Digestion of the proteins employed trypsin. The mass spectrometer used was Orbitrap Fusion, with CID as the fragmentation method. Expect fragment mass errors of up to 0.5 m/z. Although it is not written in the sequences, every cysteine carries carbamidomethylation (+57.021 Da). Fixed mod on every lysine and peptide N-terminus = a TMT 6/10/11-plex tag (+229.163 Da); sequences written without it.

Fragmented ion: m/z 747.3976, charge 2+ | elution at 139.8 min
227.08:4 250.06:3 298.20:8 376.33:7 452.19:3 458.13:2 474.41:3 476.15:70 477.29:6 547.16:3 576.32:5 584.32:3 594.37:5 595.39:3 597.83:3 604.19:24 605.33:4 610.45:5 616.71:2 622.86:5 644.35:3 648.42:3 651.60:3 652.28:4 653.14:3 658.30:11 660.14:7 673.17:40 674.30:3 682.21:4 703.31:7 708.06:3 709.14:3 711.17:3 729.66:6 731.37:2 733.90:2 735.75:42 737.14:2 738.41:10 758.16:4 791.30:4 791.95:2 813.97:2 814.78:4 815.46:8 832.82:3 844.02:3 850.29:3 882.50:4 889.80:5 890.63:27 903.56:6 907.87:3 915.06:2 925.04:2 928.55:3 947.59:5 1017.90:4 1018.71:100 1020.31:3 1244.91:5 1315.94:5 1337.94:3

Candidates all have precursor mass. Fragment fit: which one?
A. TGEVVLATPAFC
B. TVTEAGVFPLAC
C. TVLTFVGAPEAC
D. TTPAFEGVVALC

Answer: C (TVLTFVGAPEAC).

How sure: almost certain
Fragment matches: 250.06 y2, 458.13 y4-H2O, 476.15 y4, 477.29 y4 M+1, 547.16 y5, 604.19 y6, 605.33 y6 M+1, 644.35 b4, 703.31 y7, 738.41 prec-H2O++, 850.29 y8, 890.63 b6, 947.59 b7, 1018.71 b8, 1244.91 b10, 1315.94 b11